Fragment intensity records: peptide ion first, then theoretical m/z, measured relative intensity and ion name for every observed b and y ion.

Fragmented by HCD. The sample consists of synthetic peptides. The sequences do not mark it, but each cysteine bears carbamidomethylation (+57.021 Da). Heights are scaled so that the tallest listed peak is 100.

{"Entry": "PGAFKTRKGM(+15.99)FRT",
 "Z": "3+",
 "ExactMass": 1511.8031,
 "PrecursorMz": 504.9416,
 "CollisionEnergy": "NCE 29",
 "mz_values": [120.066, 155.081, 226.119, 506.771, 570.819, 644.353, 679.872, 708.382],
 "intensity_values": [7, 18, 14, 11, 18, 25, 29, 100],
 "annotation": ["y1", "b2", "b3", "y8^2+", "y9^2+", "y10^2+", "y11^2+", "y12^2+"]}

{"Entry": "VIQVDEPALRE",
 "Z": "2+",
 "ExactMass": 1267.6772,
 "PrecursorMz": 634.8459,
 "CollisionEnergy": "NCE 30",
 "mz_values": [148.060, 304.162, 341.218, 417.246, 440.287, 464.740, 488.283, 585.336, 684.356, 714.378, 781.409, 829.405, 928.473],
 "intensity_values": [8, 6, 38, 2, 6, 2, 3, 57, 2, 36, 2, 80, 100],
 "annotation": ["y1", "y2", "b3", "y3", "b4", "y8^2+", "y4", "y5", "b6", "y6", "b7", "y7", "y8"]}

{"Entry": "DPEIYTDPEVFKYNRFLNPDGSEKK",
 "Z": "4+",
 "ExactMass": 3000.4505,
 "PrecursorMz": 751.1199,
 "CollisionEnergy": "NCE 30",
 "mz_values": [147.113, 213.087, 275.208, 342.130, 455.214, 548.304, 618.277, 663.331, 723.376, 760.384, 761.718, 784.397, 795.401, 848.444, 849.755, 887.450, 921.979, 1084.560, 1142.074],
 "intensity_values": [28, 22, 8, 82, 23, 12, 5, 8, 70, 12, 14, 13, 36, 11, 100, 14, 16, 25, 7],
 "annotation": ["y1", "b2", "y2", "b3", "b4", "y5", "b5", "y6", "y18^3+", "y7", "y19^3+", "y13^2+", "y20^3+", "y14^2+", "y21^3+", "y22^3+", "y15^2+", "y18^2+", "y19^2+"]}

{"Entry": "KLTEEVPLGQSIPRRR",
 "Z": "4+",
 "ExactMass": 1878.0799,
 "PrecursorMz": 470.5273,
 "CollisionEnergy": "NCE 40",
 "mz_values": [175.119, 242.186, 292.691, 331.220, 343.234, 392.749, 393.907, 455.766, 456.778, 472.277, 485.289, 541.831, 590.357, 601.319, 700.388],
 "intensity_values": [92, 11, 4, 3, 10, 7, 8, 19, 4, 15, 99, 77, 100, 43, 34],
 "annotation": ["y1", "b2", "y4^2+", "y2", "b3", "y6^2+", "y10^3+", "b8^2+", "y7^2+", "b4", "y8^2+", "y9^2+", "y10^2+", "b5", "b6"]}

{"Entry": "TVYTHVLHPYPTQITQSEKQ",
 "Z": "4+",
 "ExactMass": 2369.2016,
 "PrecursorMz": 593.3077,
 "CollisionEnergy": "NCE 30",
 "mz_values": [147.076, 201.123, 246.127, 275.171, 301.650, 310.156, 360.680, 364.187, 404.214, 404.545, 417.222, 465.234, 470.579, 476.256, 491.246, 513.265, 524.782, 580.301, 584.642, 606.314, 619.305, 654.840, 656.339, 701.362, 705.364, 720.352, 724.036, 769.394, 814.446, 825.936, 833.436, 876.459, 940.489, 951.505, 953.495, 1211.621],
 "intensity_values": [39, 29, 2, 27, 4, 7, 15, 4, 12, 1, 3, 7, 7, 8, 60, 2, 2, 3, 12, 29, 47, 3, 3, 9, 40, 68, 4, 100, 11, 24, 13, 3, 2, 17, 3, 13],
 "annotation": ["y1", "b2", "y4^2+", "y2", "b5^2+", "y5^2+", "y6^2+", "b3", "y3", "b10^3+", "y7^2+", "b4", "b12^3+", "b8^2+", "y4", "b13^3+", "b9^2+", "y10^2+", "b15^3+", "b10^2+", "y5", "b11^2+", "b17^3+", "b6", "b12^2+", "y6", "y18^3+", "b13^2+", "b7", "b14^2+", "y7", "b15^2+", "b16^2+", "b8", "y16^2+", "b10"]}

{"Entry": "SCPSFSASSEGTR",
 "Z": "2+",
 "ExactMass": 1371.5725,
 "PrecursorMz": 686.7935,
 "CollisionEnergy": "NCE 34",
 "mz_values": [175.119, 248.070, 333.188, 462.231, 549.263, 563.262, 636.295, 707.332, 794.364, 941.432, 1028.464, 1125.517],
 "intensity_values": [15, 25, 14, 7, 6, 40, 20, 25, 68, 48, 40, 100],
 "annotation": ["y1", "b2", "y3", "y4", "y5", "y11^2+", "y6", "y7", "y8", "y9", "y10", "y11"]}

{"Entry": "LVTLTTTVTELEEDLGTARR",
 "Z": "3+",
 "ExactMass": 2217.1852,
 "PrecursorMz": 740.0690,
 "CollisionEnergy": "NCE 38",
 "mz_values": [175.119, 213.160, 314.207, 337.209, 459.244, 560.326, 580.307, 644.828, 673.410, 695.352, 744.886, 788.437, 795.410, 845.934, 896.458, 953.000, 1003.524, 1159.607],
 "intensity_values": [100, 79, 29, 23, 16, 9, 20, 7, 77, 37, 29, 7, 43, 44, 99, 35, 95, 7],
 "annotation": ["y1", "b2", "b3", "y6^2+", "y8^2+", "y5", "y10^2+", "y11^2+", "y6", "y12^2+", "y13^2+", "y7", "y14^2+", "y15^2+", "y16^2+", "y17^2+", "y18^2+", "y10"]}

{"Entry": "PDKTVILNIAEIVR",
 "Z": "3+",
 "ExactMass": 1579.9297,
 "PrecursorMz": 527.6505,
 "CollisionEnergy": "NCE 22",
 "mz_values": [175.119, 274.187, 294.179, 327.695, 341.182, 350.721, 384.237, 387.271, 407.743, 441.258, 464.285, 497.800, 516.314, 520.827, 533.319, 541.298, 587.351, 597.840, 654.382, 684.932, 700.435, 742.446, 767.466, 814.478, 881.509, 927.562, 994.593],
 "intensity_values": [3, 4, 4, 4, 2, 6, 11, 11, 6, 23, 6, 29, 44, 1, 8, 5, 100, 4, 15, 2, 18, 4, 9, 20, 21, 3, 2],
 "annotation": ["y1", "y2", "y5^2+", "b6^2+", "b3", "y6^2+", "b7^2+", "y3", "y7^2+", "b8^2+", "y8^2+", "b9^2+", "y4", "y9^2+", "b10^2+", "b5", "y5", "b11^2+", "b6", "y12^2+", "y6", "y13^2+", "b7", "y7", "b8", "y8", "b9"]}

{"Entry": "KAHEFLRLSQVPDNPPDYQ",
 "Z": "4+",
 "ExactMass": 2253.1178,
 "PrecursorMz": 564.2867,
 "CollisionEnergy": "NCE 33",
 "mz_values": [147.076, 200.139, 310.140, 337.198, 404.228, 441.751, 466.241, 498.293, 522.219, 541.809, 545.958, 605.838, 613.309, 619.272, 655.372, 703.899, 726.393, 761.412, 818.434, 866.960, 945.395, 973.000],
 "intensity_values": [99, 4, 100, 6, 5, 2, 4, 1, 9, 11, 1, 76, 1, 30, 80, 4, 1, 26, 39, 1, 1, 2],
 "annotation": ["y1", "b2", "y2", "b3", "b10^3+", "b7^2+", "b4", "b8^2+", "y4", "b9^2+", "b14^3+", "b10^2+", "b5", "y5", "b11^2+", "b12^2+", "b6", "b13^2+", "b14^2+", "b15^2+", "y8", "b17^2+"]}

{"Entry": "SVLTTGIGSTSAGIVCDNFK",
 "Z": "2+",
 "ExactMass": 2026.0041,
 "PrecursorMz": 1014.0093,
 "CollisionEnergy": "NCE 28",
 "mz_values": [147.113, 187.108, 294.181, 300.192, 401.239, 408.224, 559.309, 672.393, 683.282, 729.414, 782.350, 813.893, 816.446, 864.417, 895.434, 920.959, 952.456, 1023.493, 1110.525, 1211.573, 1298.604, 1355.626, 1468.710, 1525.732, 1626.779],
 "intensity_values": [4, 14, 2, 14, 12, 9, 16, 9, 38, 5, 43, 9, 4, 7, 7, 7, 30, 23, 32, 23, 25, 100, 11, 23, 9],
 "annotation": ["y1", "b2", "y2", "b3", "b4", "y3", "b6", "b7", "y5", "b8", "y6", "y16^2+", "b9", "y17^2+", "y7", "y18^2+", "y8", "y9", "y10", "y11", "y12", "y13", "y14", "y15", "y16"]}

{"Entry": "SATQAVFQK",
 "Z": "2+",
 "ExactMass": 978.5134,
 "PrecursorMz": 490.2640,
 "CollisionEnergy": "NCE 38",
 "mz_values": [147.113, 159.076, 260.124, 261.158, 275.171, 422.240, 459.220, 521.308, 558.288, 592.345, 720.404, 821.452],
 "intensity_values": [36, 67, 12, 3, 42, 100, 5, 38, 2, 74, 15, 17],
 "annotation": ["y1", "b2", "b3", "y4^2+", "y2", "y3", "b5", "y4", "b6", "y5", "y6", "y7"]}

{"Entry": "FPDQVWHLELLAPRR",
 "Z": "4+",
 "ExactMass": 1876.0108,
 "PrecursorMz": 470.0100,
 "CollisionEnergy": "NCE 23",
 "mz_values": [245.128, 363.243, 368.893, 427.764, 428.273, 430.919, 455.714, 463.942, 484.306, 506.628, 544.970, 552.835, 577.321, 587.282, 645.875, 695.409, 759.439, 816.952],
 "intensity_values": [4, 2, 3, 5, 4, 4, 4, 3, 14, 4, 42, 9, 100, 1, 10, 5, 3, 2],
 "annotation": ["b2", "y6^2+", "y9^3+", "y7^2+", "y3", "y10^3+", "b7^2+", "y11^3+", "y8^2+", "y12^3+", "y13^3+", "y9^2+", "y14^3+", "b5", "y10^2+", "y11^2+", "y12^2+", "y13^2+"]}

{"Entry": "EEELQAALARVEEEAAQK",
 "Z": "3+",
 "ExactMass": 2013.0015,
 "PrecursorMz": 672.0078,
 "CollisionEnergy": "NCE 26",
 "mz_values": [147.113, 259.092, 388.135, 530.275, 565.794, 622.336, 657.854, 675.331, 693.373, 757.402, 804.373, 813.944, 878.465],
 "intensity_values": [7, 10, 8, 7, 17, 33, 45, 2, 100, 85, 2, 30, 45],
 "annotation": ["y1", "b2", "b3", "y9^2+", "y10^2+", "y11^2+", "y12^2+", "y6", "y13^2+", "y14^2+", "y7", "y15^2+", "y16^2+"]}